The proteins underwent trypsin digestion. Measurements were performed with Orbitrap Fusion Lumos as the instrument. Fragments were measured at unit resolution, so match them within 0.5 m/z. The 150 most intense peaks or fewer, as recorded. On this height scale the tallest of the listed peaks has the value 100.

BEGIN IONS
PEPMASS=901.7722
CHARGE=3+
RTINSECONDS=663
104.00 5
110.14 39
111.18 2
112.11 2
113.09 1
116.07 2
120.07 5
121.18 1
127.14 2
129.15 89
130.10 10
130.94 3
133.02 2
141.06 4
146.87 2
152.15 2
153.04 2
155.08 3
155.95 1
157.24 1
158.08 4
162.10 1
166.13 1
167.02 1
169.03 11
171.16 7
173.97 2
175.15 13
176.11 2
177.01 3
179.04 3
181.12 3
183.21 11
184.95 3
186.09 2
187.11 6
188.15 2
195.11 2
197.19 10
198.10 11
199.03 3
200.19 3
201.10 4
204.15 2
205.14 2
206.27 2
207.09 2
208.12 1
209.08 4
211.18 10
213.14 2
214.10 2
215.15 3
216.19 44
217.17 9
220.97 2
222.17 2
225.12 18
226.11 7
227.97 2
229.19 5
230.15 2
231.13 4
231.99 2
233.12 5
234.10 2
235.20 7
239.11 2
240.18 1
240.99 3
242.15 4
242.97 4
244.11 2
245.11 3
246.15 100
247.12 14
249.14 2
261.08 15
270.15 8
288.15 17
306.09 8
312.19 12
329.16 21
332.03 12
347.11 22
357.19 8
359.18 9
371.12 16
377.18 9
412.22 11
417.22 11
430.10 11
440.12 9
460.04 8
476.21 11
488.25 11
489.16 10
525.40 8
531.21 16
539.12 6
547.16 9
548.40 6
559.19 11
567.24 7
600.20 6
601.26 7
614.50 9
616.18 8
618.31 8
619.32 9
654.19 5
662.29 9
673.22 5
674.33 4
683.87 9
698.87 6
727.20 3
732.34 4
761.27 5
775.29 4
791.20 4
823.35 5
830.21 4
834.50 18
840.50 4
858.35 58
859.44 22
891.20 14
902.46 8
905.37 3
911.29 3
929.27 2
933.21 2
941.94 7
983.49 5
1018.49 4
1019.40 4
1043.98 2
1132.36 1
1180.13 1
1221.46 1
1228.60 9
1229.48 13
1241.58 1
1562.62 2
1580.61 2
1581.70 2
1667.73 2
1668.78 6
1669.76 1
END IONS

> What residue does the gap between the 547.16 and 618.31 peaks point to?
Taking the difference yields 71.15, in agreement with alanine (A), residue mass 71.04.

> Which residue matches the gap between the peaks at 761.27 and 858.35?
Difference 97.08, in line with proline (P) (residue mass 97.05).

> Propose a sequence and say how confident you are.
#1 SKMEAAGFTISGASHPIC[Carbamidomethyl]PVMLGDAR, probability 99%

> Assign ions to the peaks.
{"104.00": "M immonium", "110.14": "H immonium", "120.07": "F immonium", "158.08": "y1-NH3", "175.15": "y1", "198.10": "b2-H2O", "216.19": "b2", "246.15": "y2", "329.16": "b3-H2O", "347.11": "b3", "476.21": "b4", "531.21": "y5", "547.16": "b5", "600.20": "b6-H2O", "601.26": "b6-NH3", "618.31": "b6", "662.29": "y6", "761.27": "y7", "834.50": "y16^2 or b17-H2O^2", "840.50": "y8-H2O", "858.35": "y8", "859.44": "y8+i", "891.20": "y17^2", "905.37": "b9-H2O", "1228.60": "y11", "1229.48": "b24^2"}

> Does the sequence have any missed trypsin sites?
Count: 1. Location: after K2.